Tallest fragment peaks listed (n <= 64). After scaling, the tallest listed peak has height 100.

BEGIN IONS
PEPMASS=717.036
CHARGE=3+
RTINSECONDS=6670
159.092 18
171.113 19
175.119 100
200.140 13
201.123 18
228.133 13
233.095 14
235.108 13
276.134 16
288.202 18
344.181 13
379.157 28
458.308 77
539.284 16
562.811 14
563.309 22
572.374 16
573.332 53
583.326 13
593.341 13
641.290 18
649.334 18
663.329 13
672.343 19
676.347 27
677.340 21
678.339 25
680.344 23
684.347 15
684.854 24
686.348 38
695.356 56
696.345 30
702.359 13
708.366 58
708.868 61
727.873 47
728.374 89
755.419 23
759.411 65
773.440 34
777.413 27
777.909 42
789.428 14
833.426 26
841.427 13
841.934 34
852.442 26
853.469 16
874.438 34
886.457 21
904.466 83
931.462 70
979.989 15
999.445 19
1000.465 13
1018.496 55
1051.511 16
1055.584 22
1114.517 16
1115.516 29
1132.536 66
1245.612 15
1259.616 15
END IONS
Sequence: TKTELVTMINSGDWDGLLR [confident]
Modifications: none; Share of listed intensity explained: 38%; Cleavages seen: 10 of 18; From protein: Mannose-6-phosphate isomerase (BATR1942_15780, A0ABM5M1M9); Position in protein: 137-155; Protein's organism: Bacillus atrophaeus; Order not shown by the fragments: T1-T7, W14-D15, G16-L17
Assignments:
175.119 y1
458.308 y4
931.462 y8
1132.536 y10
759.411 y6
1018.496 y9
773.440 b7
874.438 y7
1115.516 y10-NH3
755.419 b7-H2O
886.457 b8-H2O
171.113 int. GL
201.123 int. VT
288.202 y2
159.092 Imm-W
1114.517 y10-H2O
1245.612 y11
233.095 int. TM
344.181 int. TEL
228.133 int. IN
200.140 int. IN-CO

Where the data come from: Biological source: Bacillus atrophaeus ATCC 9372. The protein sample was treated with trypsin for digestion. The experiment used Q Exactive HF as its mass spectrometer.